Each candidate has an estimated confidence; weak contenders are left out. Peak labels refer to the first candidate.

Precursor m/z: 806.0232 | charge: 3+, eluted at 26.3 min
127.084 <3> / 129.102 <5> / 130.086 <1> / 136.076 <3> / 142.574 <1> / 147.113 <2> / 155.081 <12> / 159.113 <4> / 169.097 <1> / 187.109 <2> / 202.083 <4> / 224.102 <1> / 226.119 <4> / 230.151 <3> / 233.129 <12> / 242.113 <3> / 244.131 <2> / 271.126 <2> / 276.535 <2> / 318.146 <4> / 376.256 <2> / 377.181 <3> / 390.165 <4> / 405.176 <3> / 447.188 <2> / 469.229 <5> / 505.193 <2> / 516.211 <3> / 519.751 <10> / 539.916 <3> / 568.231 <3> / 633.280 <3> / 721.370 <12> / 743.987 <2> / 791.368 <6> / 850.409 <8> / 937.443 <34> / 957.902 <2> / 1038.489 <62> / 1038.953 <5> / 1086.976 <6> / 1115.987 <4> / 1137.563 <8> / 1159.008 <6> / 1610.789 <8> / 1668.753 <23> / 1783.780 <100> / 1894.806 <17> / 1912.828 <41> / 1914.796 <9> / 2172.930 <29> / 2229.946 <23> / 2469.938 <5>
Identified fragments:
147.113 → y1 +K
376.256 → y3 +TK
721.370 → y6 +SEE
850.409 → y7 +E
937.443 → y8 +S
469.229 → y8++
1038.489 → y9 +T
519.751 → y9++
1137.563 → y10 +V
791.368 → y14++
1668.753 → y15 +S
1783.780 → y16 +N[+0.9840]
1912.828 → y17 +E
2172.930 → y19 +PY
1086.976 → y19++
2229.946 → y20 +G
743.987 → y20+++
1159.008 → y21++ +S
187.109 → b2 +VS
244.131 → b3 +G
633.280 → b6 +PYE
129.102 → y1-H2O
130.086 → y1-NH3
1894.806 → y17-H2O
169.097 → b2-H2O
226.119 → b3-H2O
159.113 → a2
155.081 → int GP
202.083 → int NS
224.102 → int SGP-H2O
230.151 → int TK
242.113 → int SGP
318.146 → int GPY
390.165 → int PYE
405.176 → int SGPY
447.188 → int GPYE
505.193 → int PYEN[+0.9840]
136.076 → immonium Y
Peptide call: VSGPYEN[+0.9840]SENSNVTSESEETKK (0.90)
Calculated mass: 2415.0561 Da
Precursor mass error: -3.5 ppm
Intensity explained: 88%
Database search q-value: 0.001

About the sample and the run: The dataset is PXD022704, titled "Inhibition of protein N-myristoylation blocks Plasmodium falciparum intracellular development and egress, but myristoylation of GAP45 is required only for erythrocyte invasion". Organism(s): Plasmodium falciparum 3D7. The sample: strain: 3D7; material: schizont-stage parasites (saponin-lysed infected erythrocytes); treatment: vehicle (DMSO); time: 11 hours labelling, 34 to 45 hours post-invasion; medium: RPMI 1640 with Albumax II; extract: YnMyr-labelled proteins, neutravidin enriched. enzyme=trypsin. Instrument for these spectra: Q Exactive.